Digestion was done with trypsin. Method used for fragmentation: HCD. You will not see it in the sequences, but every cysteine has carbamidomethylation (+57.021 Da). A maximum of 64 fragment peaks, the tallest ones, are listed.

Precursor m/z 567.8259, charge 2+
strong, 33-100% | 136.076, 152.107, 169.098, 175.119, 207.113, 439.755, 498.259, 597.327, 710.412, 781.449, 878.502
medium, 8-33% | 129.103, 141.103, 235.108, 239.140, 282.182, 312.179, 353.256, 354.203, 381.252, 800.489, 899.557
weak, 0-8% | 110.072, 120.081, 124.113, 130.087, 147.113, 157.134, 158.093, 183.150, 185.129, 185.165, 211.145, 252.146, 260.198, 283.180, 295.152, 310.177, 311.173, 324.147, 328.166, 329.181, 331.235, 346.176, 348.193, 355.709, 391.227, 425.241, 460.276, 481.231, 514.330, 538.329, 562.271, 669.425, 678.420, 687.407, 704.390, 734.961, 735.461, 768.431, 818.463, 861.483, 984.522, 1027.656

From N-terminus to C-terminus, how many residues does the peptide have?
Its length is 9 residues.

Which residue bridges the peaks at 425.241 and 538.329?
A difference of 113.088 is observed; it matches leucine or isoleucine (L/I), residue mass 113.084.

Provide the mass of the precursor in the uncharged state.
It is 1133.637 Da, since (m/z − 1.00728) × 2 gives that value.

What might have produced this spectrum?
[Acetyl]-TLPALVWHR, confident, 99%

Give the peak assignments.
110.072  immonium H
141.103  int PA-CO
157.134  int AL-CO
158.093  y1-NH3+
169.098  int PA
175.119  y1+
183.150  int LP-CO
185.129  int AL
211.145  int LP
239.140  b2-H2O+
282.182  int LPA
295.152  y2-NH3+
312.179  y2+
324.147  int WH
354.203  b3+
355.709  y5++
381.252  int PALV
391.227  y6++
425.241  b4+
439.755  y7++
481.231  y3-NH3+
498.259  y3+
538.329  b5+
597.327  y4+
704.390  int PALVWH
710.412  y5+
781.449  y6+
861.483  y7-NH3+
878.502  y7+

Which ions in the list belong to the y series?
y1, y2, y3, y4, y5, y6 and y7.